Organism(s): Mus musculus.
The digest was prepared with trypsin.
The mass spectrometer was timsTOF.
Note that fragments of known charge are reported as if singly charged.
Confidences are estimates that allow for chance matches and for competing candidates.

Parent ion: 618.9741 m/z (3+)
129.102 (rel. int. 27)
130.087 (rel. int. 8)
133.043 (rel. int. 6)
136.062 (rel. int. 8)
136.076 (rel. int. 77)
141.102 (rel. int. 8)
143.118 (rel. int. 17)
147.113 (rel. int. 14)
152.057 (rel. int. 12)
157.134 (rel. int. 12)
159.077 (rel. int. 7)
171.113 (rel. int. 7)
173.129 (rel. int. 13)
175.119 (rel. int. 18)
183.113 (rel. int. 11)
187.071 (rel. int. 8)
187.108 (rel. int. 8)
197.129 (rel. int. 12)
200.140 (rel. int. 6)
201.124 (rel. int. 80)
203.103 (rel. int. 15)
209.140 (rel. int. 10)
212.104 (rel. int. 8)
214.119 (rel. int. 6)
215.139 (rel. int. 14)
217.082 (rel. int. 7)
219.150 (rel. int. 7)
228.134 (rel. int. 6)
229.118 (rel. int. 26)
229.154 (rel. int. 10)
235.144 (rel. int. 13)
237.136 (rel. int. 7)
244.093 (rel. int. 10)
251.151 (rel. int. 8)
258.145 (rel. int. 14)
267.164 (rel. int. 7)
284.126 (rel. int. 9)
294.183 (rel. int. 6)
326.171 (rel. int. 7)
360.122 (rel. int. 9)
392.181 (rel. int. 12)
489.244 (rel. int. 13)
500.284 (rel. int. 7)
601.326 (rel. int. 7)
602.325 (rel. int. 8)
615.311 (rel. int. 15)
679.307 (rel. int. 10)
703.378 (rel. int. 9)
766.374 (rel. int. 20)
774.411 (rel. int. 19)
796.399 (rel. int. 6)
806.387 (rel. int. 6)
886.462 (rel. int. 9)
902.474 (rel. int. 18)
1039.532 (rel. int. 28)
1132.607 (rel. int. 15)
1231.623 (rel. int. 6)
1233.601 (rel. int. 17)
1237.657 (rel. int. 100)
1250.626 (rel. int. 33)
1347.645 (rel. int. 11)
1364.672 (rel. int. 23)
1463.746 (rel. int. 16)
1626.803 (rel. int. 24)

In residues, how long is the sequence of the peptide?
16 residues in total.

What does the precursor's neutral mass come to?
1853.900 Da, calculated as (m/z − 1.00728) × 3.

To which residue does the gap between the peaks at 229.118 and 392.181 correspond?
The distance between the peaks is 163.063, which fits the residue mass of tyrosine (Y), 163.063.

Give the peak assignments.
136.076 (imm Y), 143.118 (LG-CO internal), 171.113 (LG internal), 175.119 (y1), 197.129 (TL-H2O internal), 201.124 (a2), 212.104 (NP internal), 214.119 (VN internal), 215.139 (TL internal), 229.118 (b2), 392.181 (b3), 489.244 (y4), 602.325 (y5), 703.378 (y6), 774.411 (y7), 902.474 (y8), 1039.532 (y9), 1233.601 (y11-NH3), 1250.626 (y11), 1347.645 (y12-NH3), 1364.672 (y12), 1463.746 (y13), 1626.803 (y14)

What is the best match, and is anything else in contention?
DLYVNPNHQATLGQER
How sure: firm
Lower-ranked matches: none close